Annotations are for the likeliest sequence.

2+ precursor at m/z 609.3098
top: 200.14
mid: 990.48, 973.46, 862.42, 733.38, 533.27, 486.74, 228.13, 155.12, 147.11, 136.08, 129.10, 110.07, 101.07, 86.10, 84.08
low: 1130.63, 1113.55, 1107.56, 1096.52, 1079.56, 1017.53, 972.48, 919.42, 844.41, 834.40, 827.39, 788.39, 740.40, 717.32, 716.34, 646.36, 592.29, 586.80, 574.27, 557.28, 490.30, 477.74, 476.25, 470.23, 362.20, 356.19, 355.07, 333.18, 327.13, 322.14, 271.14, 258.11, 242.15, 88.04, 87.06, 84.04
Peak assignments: 147.11 -> y(1) +K, 362.20 -> y(4) +GSA, 476.25 -> y(5) +N, 533.27 -> y(6) +G, 733.38 -> y(8) +SL, 862.42 -> y(9) +E, 990.48 -> y(10) +Q, 228.13 -> b(2) +NI, 356.19 -> b(3) +Q, 129.10 -> y(1)-H2O, 972.48 -> y(10)-H2O, 973.46 -> y(10)-NH3, 486.74 -> y(10)-H2O++, 87.06 -> a(1), 200.14 -> a(2), 242.15 -> int IQ, 258.11 -> int QE, 84.04 -> Imm-E-H2O, 84.08 -> Imm-K-NH3, 86.10 -> Imm-L/I, 101.07 -> Imm-Q
Peptide candidates:
1) NIQESLGNGSAK (0.99)
Modified residues: none
Formula: C49H84N16O20
Monoisotopic mass: 1216.6048 Da
Explained intensity: 74%
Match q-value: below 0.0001
Organism: Mus musculus
Precursor neutral mass: 1216.605 Da

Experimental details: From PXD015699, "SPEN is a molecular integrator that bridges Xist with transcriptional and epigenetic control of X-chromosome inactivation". Taxon: Mus musculus. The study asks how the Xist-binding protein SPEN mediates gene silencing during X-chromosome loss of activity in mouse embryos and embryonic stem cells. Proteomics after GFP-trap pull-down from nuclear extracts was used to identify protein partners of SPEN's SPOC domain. The digestion used trypsin. Note that the data were acquired on Q Exactive HF-X with HCD fragmentation.